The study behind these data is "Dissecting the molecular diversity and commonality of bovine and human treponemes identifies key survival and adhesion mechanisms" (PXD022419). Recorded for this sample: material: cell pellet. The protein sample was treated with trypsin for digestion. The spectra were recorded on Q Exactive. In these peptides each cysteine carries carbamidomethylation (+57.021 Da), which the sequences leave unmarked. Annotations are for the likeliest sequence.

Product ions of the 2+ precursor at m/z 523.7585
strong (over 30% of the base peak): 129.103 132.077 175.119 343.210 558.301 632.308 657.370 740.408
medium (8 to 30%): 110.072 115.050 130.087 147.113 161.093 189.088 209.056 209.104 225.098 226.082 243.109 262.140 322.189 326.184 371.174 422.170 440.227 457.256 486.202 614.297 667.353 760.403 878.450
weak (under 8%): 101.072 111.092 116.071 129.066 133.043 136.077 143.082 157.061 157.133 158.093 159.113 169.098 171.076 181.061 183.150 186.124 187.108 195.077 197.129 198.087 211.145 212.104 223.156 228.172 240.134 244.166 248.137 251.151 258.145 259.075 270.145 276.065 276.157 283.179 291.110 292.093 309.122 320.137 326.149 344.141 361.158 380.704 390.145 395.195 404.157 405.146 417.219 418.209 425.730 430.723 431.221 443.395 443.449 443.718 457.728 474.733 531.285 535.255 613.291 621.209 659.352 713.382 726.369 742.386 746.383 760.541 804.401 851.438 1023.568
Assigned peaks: 175.119 (y1); 343.210 (y3); 457.256 (y4); 558.301 (y5); 657.370 (y6); 804.401 (y7); 243.109 (b2); 390.145 (b3); 158.093 (y1-NH3); 326.184 (y3-NH3); 440.227 (y4-NH3); 740.408 (y7-CH4SO); 457.728 (y8-H2O²⁺); 225.098 (b2-H2O); 226.082 (b2-NH3); 326.149 (b3-CH4SO); 101.072 (Imm-Q)
Suggested sequence: NQM[+15.9949]VTNPAR
Probability: 99%
Modified residues: oxidation on M3
Mass error: +4.7 ppm
Share of listed intensity explained: 35%
Bond coverage: 6 of 8
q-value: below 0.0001
Precursor neutral mass: 1045.502 Da
Order not shown by the fragments: N1-Q2, P7-A8
Probable co-eluting peptide: TSVKPICDK, charge 2, m/z 524.28; its peaks: 147.113 (y1); 189.088 (b2); 262.140 (y2); 422.170 (y3); 535.255 (y4); 632.308 (y5); 760.403 (y6)